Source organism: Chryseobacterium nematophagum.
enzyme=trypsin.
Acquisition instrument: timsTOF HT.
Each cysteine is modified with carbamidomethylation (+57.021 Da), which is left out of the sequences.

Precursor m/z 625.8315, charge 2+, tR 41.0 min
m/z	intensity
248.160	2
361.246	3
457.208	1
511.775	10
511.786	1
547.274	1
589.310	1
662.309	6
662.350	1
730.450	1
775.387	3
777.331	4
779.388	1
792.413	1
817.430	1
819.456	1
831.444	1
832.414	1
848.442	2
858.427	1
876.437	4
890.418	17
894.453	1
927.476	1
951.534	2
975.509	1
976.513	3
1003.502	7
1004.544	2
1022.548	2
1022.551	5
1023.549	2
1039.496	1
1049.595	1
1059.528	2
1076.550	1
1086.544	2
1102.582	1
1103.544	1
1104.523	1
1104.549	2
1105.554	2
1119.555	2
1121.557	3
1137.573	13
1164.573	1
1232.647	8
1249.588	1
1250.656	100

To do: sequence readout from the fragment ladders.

Neutral mass 1249.648 Da (precursor m/z 625.8315, 2+).

Series: y; read from: C-terminus; start: water plus a proton (19.018):
y2 248.160: +229.142 = tentatively K + T, order unknown
y3 361.246: +113.086 = L/I
y5 662.350: +301.104 = tentatively D + W, order unknown
y(n) 1022.548: +360.198 = a stretch of undetermined residues
y(n) 1137.573: +115.025 = D
Difference between MH+ and the last y ion: 113.08 = L/I

b series, N-terminal residue first, counted from a proton (1.007):
b(n) 589.310: +588.303 = a stretch of undetermined residues
b(n) 775.387: +186.077 = W
b(n) 890.418: +115.031 = D
b(n) 1003.502: +113.084 = L/I
b(n) 1104.549: +101.047 = T
The last b ion falls 128.10 short of MH+ minus water, which corresponds to K

Reading, N- to C-terminus: LD[gap 360.198]WDLTK (unresolved stretches are given as masses). L is written for L/I.

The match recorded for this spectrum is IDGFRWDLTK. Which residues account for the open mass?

- GFR: calculated 360.191, observed 360.198
Peptide mass: 1249.646 Da (calculated).

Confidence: near certain, 99%
Marked peaks: 248.160 = y2 | 361.246 = y3 | 511.775 = y8 2+ | 589.310 = b5 | 662.350 = y5 | 775.387 = b6 | 890.418 = b7 | 975.509 = a8 | 1003.502 = b8 | 1022.548 = y8 | 1023.549 = y8 13C | 1076.550 = a9 | 1086.544 = b9-H2O | 1104.549 = b9 | 1105.554 = b9 13C | 1119.555 = y9-H2O | 1137.573 = y9 | 1250.656 = precursor